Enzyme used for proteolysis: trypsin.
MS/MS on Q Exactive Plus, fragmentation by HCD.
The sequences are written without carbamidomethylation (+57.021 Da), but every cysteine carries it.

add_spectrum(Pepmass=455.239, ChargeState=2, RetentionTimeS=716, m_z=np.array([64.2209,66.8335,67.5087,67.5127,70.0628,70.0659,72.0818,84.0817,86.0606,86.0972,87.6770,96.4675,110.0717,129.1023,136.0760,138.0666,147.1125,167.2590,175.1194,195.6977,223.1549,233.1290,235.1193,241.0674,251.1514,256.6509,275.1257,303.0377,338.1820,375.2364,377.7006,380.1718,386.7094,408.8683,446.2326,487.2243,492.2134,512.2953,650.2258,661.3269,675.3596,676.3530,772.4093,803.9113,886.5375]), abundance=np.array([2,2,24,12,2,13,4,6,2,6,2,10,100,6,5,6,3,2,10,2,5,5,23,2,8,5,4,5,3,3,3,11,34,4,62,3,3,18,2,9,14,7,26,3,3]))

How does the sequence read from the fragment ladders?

The precursor ion at m/z 455.239 carries charge 2+, so its neutral mass is 908.463 Da.

y fragments, read from the C-terminus, starting with one water and one proton (19.018):
y1 175.1194: +156.1016 = R
y3 375.2364: +200.1170 = a gap that may be L/I + S, or T + V (this step gives no order)
y4 512.2953: +137.0589 = H
y5 675.3596: +163.0643 = Y
y6 772.4093: +97.0497 = P
From the last y ion to the whole peptide (MH+): 137.06 = H

Combined: HPYH<gap 200.1170>R. These steps give only the mass of each gap.

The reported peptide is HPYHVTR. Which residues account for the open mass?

The gap of 200.1170 is VT, calculated 200.116.
The whole peptide comes to 908.462 Da, against 908.463 measured.

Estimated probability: 0.95
Fragment assignments:
| m/z | ion |
|---|---|
| 110.0717 | imm(H) |
| 446.2326 | parent-H2O++ |
| 386.7094 | y_6++ |
| 772.4093 | y_6 |
| 235.1193 | b_2 |
| 512.2953 | y_4 |
| 675.3596 | y_5 |
| 70.0659 | imm(P) |
| 380.1718 | b_3-H2O |
| 175.1194 | y_1 |
| 256.6509 | y_4++ |
| 136.0760 | imm(Y) |
| 72.0818 | imm(V) |
| 375.2364 | y_3 |
| 377.7006 | y_6-H2O++ |
| 338.1820 | y_5++ |